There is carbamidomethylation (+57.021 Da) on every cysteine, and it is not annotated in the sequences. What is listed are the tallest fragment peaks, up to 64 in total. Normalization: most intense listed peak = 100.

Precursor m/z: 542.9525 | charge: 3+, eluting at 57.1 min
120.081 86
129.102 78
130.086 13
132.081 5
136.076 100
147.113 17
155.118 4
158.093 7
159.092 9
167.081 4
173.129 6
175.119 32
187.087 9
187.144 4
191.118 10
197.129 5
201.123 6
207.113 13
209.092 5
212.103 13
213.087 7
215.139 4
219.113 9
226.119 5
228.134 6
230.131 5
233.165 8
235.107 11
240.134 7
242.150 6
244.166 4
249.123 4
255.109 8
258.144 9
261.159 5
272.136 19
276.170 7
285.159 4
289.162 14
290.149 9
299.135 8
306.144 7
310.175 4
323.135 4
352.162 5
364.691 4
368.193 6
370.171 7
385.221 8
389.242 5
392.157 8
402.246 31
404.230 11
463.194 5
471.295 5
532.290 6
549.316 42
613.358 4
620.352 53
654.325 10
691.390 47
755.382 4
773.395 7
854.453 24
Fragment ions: y1 +R (175.119), y2 +N (289.162), y3 +L (402.246), y4 +F (549.316), y5 +A (620.352), y6 +A (691.390), y7 +Y (854.453), b2 +FK (276.170), b3 +Q (404.230), b7 (773.395), y1-NH3 (158.093), y2-NH3 (272.136), y3-NH3 (385.221), y4-NH3 (532.290), b7-H2O (755.382), internal AF-CO (191.118), internal AY-CO (207.113), internal PN (212.103), internal AF (219.113), internal QP (226.119), internal LN (228.134), internal FL-CO (233.165), internal AY (235.107), internal FL (261.159), internal AAF (290.149), internal PNS (299.135), internal AYA (306.144), internal PNSA (370.171), immonium F (120.081), immonium Y (136.076)
Potential peptides: {"FKQPNSAYAAFLNR": "high, 99%"}
Mass error: +2.6 ppm; Share of listed intensity explained: 68%; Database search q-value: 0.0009

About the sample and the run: The protease used was trypsin. Instrument = Q Exactive; fragmentation = HCD.